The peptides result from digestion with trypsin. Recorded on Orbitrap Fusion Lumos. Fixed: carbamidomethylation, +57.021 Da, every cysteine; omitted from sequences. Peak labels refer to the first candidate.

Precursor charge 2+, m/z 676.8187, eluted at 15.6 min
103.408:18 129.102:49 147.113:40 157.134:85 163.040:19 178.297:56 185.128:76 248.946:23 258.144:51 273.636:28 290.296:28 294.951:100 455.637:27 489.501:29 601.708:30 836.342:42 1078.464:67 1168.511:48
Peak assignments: 147.113 = y1 +K, 1168.511 = y10, 185.128 = b2 +AL, 836.342 = b8, 1078.464 = b10 +LE, 129.102 = y1-H2O, 258.144 = y2-NH3, 157.134 = a2
Candidate: ALEEANADLEQK with a sodium ion in place of a proton (+21.982 Da); the site is not settled (40%)
Measured neutral mass: 1351.623 Da